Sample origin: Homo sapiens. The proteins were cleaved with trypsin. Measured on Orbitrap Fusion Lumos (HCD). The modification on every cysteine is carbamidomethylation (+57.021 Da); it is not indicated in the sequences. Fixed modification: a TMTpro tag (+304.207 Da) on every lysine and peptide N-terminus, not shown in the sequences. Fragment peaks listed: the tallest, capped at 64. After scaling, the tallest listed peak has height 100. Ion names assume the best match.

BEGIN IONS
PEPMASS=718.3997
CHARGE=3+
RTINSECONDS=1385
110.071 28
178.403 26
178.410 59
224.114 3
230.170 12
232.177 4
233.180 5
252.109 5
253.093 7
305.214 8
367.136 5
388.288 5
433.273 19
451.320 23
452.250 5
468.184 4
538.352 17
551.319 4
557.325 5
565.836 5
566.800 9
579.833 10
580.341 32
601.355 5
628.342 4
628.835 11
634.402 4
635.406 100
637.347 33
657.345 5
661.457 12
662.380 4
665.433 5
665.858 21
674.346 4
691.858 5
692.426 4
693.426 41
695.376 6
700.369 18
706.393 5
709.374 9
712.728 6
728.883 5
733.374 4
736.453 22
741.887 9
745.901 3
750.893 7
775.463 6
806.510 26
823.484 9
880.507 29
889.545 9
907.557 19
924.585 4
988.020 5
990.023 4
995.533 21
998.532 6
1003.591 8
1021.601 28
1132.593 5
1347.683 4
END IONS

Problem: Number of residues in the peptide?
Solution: 14 residues in total.

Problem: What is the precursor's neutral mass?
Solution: 2152.177 Da, where the mass equals 3 times (m/z − 1.00728).

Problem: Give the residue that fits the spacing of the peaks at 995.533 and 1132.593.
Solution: The residue matching the gap of 137.060 is histidine (H), residue mass 137.059.

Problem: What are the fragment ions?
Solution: 635.406 -> y3+, 693.426 -> b3+, 637.347 -> b8++, 580.341 -> b2+, 880.507 -> y6+, 110.071 -> imm H, 1021.601 -> b6+, 806.510 -> b4+, 451.320 -> y1+, 736.453 -> y4+, 665.858 -> b9++, 995.533 -> y7+, 433.273 -> b1+, 907.557 -> b5+, 700.369 -> b10-H2O++, 538.352 -> y2+, 628.835 -> b8-NH3++, 579.833 -> b7++, 709.374 -> b10++, 566.800 -> y8++, 823.484 -> y5+, 889.545 -> b5-H2O+, 1003.591 -> b6-H2O+, 305.214 -> tag ion, 750.893 -> b11-H2O++, 253.093 -> int(HD), 712.728 -> precursor-NH3+++, 657.345 -> b9-NH3++, 367.136 -> int(NHD), 665.433 -> a3+, 252.109 -> int(NH), 1132.593 -> y8+, 628.342 -> b8-H2O++, 1347.683 -> y10+, 674.346 -> y10++, 468.184 -> int(TNHD), 224.114 -> int(NH-CO)

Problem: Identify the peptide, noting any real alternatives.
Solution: {"QFILTNHDGSTPSK": 0.99}

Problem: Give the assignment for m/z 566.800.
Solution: m/z 566.800 corresponds to y8++, i.e. the last 8 residues (HDGSTPSK), charge 2+.